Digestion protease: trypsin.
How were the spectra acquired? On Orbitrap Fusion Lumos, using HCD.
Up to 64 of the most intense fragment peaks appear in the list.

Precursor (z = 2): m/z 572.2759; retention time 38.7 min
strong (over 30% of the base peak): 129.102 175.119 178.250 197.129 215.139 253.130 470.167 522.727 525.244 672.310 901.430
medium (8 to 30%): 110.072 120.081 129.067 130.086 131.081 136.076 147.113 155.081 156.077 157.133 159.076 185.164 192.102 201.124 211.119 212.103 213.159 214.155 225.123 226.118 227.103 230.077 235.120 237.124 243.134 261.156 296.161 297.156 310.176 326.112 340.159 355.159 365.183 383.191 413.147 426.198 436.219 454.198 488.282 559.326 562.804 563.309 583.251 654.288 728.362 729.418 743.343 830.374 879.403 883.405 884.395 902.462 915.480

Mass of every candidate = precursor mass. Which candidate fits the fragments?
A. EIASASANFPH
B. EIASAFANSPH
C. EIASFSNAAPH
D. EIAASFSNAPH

Answer: B
Matched b and y ions stand at 7 for A, 10 for B, 6 for C and 7 for D.

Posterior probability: 0.99
Peak identities:
imm H 110.072
imm F 120.081
int(AS-CO) 131.081
y1 156.077
int(AS) 159.076
a2 215.139
b2-H2O 225.123
y2-H2O 235.120
b2 243.134
y2 253.130
b3-H2O 296.161
y3 340.159
b4-H2O 383.191
y4 454.198
y5 525.244
y6-H2O 654.288
y6 672.310
y7 743.343
y8 830.374
y9-H2O 883.405
y9-NH3 884.395
y9 901.430